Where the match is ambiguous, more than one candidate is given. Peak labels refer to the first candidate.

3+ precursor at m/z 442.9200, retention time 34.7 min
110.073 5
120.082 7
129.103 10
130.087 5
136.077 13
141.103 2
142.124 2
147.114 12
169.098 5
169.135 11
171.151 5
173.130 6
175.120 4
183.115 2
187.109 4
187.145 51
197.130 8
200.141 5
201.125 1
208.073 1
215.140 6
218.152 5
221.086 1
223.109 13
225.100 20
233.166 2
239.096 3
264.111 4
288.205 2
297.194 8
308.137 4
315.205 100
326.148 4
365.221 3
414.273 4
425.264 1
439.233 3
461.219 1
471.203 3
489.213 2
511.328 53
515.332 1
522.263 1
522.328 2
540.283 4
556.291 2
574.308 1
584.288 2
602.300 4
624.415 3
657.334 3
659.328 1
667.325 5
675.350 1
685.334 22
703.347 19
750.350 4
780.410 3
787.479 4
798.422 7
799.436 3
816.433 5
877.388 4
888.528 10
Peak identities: 110.073 [imm H], 129.103 [y1-18], 130.087 [y1-17], 136.077 [imm Y], 141.103 [int PA-28], 147.114 [y1], 169.098 [int PA], 187.145 [a2], 197.130 [b2-18], 200.141 [y2-18], 201.125 [y2-17], 215.140 [b2], 218.152 [y2], 225.100 [int SH], 297.194 [y3-18], 308.137 [int SHT-18], 315.205 [y3], 326.148 [int SHT], 365.221 [int PVPA], 414.273 [y4], 439.233 [b4], 489.213 [int SHTY], 511.328 [y5], 540.283 [b5], 624.415 [y6], 675.350 [a6], 685.334 [b6-18], 703.347 [b6], 787.479 [y7], 798.422 [b7-18], 816.433 [b7], 888.528 [y8]
Putative peptide: TISHTYIPVPAK
Assignment confidence: secure
Next best: none close
PTMs: none | Elemental formula: C62H99N15O17 | Matched intensity: 79% | Bond coverage: 9 of 11 | Observed mass: 1325.738 Da

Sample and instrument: Taxonomy: Homo sapiens. Fragmentation was carried out by HCD.